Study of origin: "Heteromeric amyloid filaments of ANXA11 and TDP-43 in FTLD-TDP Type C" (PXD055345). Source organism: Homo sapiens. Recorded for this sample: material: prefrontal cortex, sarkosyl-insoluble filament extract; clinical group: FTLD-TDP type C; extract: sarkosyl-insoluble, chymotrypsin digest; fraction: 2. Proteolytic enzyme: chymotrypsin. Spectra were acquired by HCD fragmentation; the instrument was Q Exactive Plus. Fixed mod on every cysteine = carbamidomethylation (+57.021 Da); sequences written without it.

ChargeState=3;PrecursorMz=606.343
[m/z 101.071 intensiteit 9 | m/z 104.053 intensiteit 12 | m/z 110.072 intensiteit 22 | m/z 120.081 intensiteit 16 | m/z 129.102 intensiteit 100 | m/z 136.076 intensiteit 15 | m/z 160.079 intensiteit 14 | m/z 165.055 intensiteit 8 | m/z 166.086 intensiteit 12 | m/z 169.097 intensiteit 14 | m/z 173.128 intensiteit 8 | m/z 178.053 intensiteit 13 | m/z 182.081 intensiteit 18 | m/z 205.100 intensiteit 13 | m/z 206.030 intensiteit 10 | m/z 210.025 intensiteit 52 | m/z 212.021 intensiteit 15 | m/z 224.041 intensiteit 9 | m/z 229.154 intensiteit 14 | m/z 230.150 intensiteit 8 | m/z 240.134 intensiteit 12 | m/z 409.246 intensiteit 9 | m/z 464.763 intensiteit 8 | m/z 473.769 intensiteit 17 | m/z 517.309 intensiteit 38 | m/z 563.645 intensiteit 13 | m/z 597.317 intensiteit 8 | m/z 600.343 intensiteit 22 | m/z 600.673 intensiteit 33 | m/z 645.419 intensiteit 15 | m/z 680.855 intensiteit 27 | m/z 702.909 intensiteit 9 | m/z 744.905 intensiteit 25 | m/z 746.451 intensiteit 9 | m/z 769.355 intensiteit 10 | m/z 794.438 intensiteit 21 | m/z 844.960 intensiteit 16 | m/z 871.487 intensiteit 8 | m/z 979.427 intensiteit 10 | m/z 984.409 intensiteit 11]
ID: KTVKAVEDEATKGTRAL, 0.99
Modified residues: none; Monoisotopic mass: 1816.0054 Da; Backbone bonds with an ion: 8 of 16; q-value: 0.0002; Protein: Talin-1 (TLN1, Q9Y490); Protein positions: 2130-2146
Peak assignments:
y5+	517.31
prec-H2O+++ isotope	600.67
y13++	680.86
y14++	744.91
prec-H2O+++	600.34
y15++	794.44
y9++	473.77
y16++	844.96
y16+++	563.65
y7+	746.45
y8++	409.25
b2+	230.15
y9-H2O++	464.76
b8+	871.49